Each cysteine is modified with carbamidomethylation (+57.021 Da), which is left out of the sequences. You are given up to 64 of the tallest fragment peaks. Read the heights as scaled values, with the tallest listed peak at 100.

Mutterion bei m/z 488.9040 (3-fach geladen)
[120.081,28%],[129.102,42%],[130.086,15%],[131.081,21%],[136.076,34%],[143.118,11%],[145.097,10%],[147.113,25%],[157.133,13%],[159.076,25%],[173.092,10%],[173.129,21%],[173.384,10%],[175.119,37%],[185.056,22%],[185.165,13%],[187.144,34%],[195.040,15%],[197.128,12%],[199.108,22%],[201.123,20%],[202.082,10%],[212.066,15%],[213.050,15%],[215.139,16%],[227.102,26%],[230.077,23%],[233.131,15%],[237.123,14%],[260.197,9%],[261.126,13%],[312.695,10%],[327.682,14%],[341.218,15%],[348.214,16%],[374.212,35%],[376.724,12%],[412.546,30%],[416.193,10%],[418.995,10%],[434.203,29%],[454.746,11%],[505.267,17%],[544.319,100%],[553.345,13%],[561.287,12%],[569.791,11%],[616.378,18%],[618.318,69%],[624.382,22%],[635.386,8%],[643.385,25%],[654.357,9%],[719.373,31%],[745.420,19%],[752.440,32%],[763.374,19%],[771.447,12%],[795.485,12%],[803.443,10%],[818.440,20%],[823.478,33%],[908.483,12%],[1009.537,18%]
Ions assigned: 618.318 (y10++), 175.119 (y1), 136.076 (immonium Y), 412.546 (y10+++), 230.077 (b2), 745.420 (y6), 1009.537 (y8), 616.378 (y5), 505.267 (y8++), 213.050 (b2-NH3), 212.066 (b2-H2O), 908.483 (y7), 454.746 (y7++), 569.791 (y9++), 202.082 (a2)
Peptide: DNPETYEEALKR
Chance of being right: 0.99
Modifications: none
Formula: C62H97N17O24
Matched intensity: 26%
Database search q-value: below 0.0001
Likely co-fragmented peptide: TRPVVAAGAVGLAQR (3+), giving 374.212 (y3), 544.319 (y5), 553.345 (b5), 624.382 (b6), 643.385 (y6), 752.440 (b8), 771.447 (y8), 823.478 (b9)

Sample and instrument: Conditions of this sample: organism: human gut microbiota; material: fecal microbes (stool). Proteins were proteolysed with trypsin. For these measurements the instrument was Orbitrap Fusion and fragmentation was done by HCD.